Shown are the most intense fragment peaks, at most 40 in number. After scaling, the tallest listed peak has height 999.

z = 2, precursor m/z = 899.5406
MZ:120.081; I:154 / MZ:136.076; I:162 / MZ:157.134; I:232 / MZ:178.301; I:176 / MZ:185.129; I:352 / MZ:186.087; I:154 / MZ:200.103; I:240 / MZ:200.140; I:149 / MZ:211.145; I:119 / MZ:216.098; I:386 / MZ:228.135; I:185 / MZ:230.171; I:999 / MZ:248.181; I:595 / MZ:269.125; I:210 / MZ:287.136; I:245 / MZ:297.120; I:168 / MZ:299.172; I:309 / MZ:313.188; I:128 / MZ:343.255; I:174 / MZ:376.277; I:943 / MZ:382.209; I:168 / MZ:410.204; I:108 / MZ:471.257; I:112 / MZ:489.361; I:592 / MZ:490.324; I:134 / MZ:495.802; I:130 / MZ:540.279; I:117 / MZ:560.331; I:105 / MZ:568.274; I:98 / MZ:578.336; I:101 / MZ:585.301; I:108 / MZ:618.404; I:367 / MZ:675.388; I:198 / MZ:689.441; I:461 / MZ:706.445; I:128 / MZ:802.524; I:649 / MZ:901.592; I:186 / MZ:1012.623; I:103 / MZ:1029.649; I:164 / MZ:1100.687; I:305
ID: LASQANIAQVLAELK[TMT6plex]
Reliability: very high
Modified residues: a TMT 6/10/11-plex tag on K15
Theoretical neutral mass: 1797.0563 Da
Matched intensity: 75%
Cleavages seen: 11 of 14
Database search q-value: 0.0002
Precursor neutral mass: 1797.067 Da
Order taken from the database: L1-A2, S3-A5
Marked peaks: 157.134 [a2]; 185.129 [b2]; 186.087 [int AN]; 200.103 [int QA]; 200.140 [int NI-CO]; 216.098 [int SQ]; 228.135 [int NI]; 230.171 [tag ion]; 269.125 [int ASQ-H2O]; 287.136 [int ASQ]; 299.172 [int ANI]; 313.188 [int IAQ]; 376.277 [y1]; 382.209 [b4-H2O]; 471.257 [b5]; 489.361 [y2]; 568.274 [b6-NH3]; 585.301 [b6]; 618.404 [y3]; 689.441 [y4]; 802.524 [y5]; 901.592 [y6]; 1012.623 [y7-NH3]; 1029.649 [y7]; 1100.687 [y8]

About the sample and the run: The sample was prepared from Mus musculus. Conditions of this sample: material: spinal cord, Triton X-100 insoluble fraction; extract: 0.5% Triton X-100 insoluble fraction. Digestion was done with trypsin. Source instrument: Orbitrap Fusion Lumos.